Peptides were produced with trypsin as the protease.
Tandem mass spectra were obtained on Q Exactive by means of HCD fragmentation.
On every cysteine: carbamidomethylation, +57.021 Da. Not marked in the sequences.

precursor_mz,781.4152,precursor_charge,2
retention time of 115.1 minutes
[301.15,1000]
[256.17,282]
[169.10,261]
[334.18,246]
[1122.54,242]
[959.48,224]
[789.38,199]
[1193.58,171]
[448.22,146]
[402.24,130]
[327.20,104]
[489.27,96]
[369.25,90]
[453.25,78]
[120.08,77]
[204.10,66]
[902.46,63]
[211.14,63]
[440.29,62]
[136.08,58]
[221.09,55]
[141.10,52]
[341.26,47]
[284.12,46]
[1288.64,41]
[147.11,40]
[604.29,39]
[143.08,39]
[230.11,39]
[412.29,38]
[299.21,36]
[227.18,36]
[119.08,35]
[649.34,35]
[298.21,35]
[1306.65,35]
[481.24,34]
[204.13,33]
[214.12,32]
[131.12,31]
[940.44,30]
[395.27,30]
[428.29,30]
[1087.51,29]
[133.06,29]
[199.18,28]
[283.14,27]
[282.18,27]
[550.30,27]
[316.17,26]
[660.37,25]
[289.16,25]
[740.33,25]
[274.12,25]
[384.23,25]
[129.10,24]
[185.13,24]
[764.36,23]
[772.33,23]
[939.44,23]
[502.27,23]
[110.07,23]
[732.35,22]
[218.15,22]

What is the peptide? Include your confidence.
AALLAYGIGQDSPTGK
P(correct): 99%

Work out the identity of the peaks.
b3 = 256.17, YGI internal = 334.18, y11 = 1122.54, y10 = 959.48, y8 = 789.38, y12 = 1193.58, y4 = 402.24, y5 = 489.27, b4 = 369.25, y9 = 902.46, b5 = 440.29, imm(Y) = 136.08, a4 = 341.26, y1 = 147.11, y6 = 604.29, b2 = 143.08, a5 = 412.29, ALL internal = 298.21, y2 = 204.13, b7 = 660.37, y4-H2O = 384.23, y1-H2O = 129.10, y7 = 732.35

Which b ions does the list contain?
b2, b3, b4, b5 and b7.

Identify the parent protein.
Heat shock 70 kDa protein 14 (HSPA14, E1C2P3, Gallus gallus), residues 171 to 186; it is shared, with other genes numbering 12.